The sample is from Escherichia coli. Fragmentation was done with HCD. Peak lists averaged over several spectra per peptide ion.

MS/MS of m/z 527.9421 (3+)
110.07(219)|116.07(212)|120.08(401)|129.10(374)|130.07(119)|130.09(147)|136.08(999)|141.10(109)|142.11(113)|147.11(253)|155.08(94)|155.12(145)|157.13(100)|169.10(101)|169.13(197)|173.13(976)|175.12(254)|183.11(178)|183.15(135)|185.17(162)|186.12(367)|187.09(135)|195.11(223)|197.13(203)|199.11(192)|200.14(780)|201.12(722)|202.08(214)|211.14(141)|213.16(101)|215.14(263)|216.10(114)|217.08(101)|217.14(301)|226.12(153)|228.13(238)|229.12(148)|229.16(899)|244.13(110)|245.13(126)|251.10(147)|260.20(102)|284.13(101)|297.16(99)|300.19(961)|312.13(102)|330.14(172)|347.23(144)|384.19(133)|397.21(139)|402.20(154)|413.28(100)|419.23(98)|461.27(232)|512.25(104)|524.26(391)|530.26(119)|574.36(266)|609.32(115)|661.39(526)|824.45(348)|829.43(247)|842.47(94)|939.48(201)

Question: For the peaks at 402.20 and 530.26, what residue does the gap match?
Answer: The gap comes to 128.06. The residue that fits is glutamine (Q), residue mass 128.06.

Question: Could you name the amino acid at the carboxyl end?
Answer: Lysine (K).

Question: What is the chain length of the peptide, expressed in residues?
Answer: 14 residues long.

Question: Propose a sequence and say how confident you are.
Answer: TVNSQLDYSLNSLK - high, 99%

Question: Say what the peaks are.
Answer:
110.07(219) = ?|116.07(212) = ?|120.08(401) = ?|129.10(374) = y1-H2O|130.07(119) = ?|130.09(147) = y1-NH3|136.08(999) = immonium Y|141.10(109) = ?|142.11(113) = ?|147.11(253) = y1|155.08(94) = ?|155.12(145) = ?|157.13(100) = ?|169.10(101) = ?|169.13(197) = ?|173.13(976) = a2|175.12(254) = ?|183.11(178) = b2-H2O|183.15(135) = ?|185.17(162) = ?|186.12(367) = ?|187.09(135) = ?|195.11(223) = ?|197.13(203) = ?|199.11(192) = ?|200.14(780) = ?|201.12(722) = b2|202.08(214) = ?|211.14(141) = ?|213.16(101) = ?|215.14(263) = ?|216.10(114) = ?|217.08(101) = ?|217.14(301) = ?|226.12(153) = ?|228.13(238) = ?|229.12(148) = ?|229.16(899) = ?|244.13(110) = ?|245.13(126) = ?|251.10(147) = ?|260.20(102) = y2|284.13(101) = ?|297.16(99) = b3-H2O|300.19(961) = ?|312.13(102) = int. NSQ-H2O|330.14(172) = int. NSQ|347.23(144) = y3|384.19(133) = b4-H2O|397.21(139) = ?|402.20(154) = b4|413.28(100) = ?|419.23(98) = ?|461.27(232) = y4|512.25(104) = b5-H2O|524.26(391) = ?|530.26(119) = b5|574.36(266) = y5|609.32(115) = ?|661.39(526) = y6|824.45(348) = y7|829.43(247) = ?|842.47(94) = ?|939.48(201) = y8

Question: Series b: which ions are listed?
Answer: b2, b4 and b5.

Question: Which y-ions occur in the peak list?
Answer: y1, y2, y3, y4, y5, y6, y7 and y8.

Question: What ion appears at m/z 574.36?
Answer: The signal at m/z 574.36 corresponds to y5, namely the last 5 residues (LNSLK), charge 1+.

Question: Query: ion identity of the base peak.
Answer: The ion at m/z 136.08 is immonium Y, corresponding to the immonium ion of tyrosine.